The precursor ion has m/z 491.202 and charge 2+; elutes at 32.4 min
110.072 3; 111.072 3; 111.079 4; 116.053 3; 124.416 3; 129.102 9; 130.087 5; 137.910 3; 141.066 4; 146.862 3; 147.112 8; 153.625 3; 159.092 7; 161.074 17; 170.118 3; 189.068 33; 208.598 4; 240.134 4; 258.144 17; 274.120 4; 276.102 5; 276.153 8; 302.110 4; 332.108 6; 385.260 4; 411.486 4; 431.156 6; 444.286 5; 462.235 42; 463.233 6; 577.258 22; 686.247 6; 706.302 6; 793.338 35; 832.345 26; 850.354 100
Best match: MGSEDWEK
Confidence: confident
PTMs: none | Intensity explained: 84% | Observed mass: 980.389 Da | Order not fixed by the main ion series: none
What each peak is: 129.102 = y_1-H2O+ | 130.087 = y_1-NH3+ | 147.112 = y_1+ | 159.092 = imm W | 161.074 = a_2+ | 189.068 = b_2+ | 258.144 = y_2-H2O+ | 276.102 = b_3+ | 276.153 = y_2+ | 302.110 = int. DW | 332.108 = int. SED | 431.156 = int. EDW | 462.235 = y_3+ | 577.258 = y_4+ | 706.302 = y_5+ | 793.338 = y_6+ | 832.345 = y_7-H2O+ | 850.354 = y_7+

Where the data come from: Species sampled: Homo sapiens. Proteolytic enzyme: trypsin. MS2 fragmentation method: HCD.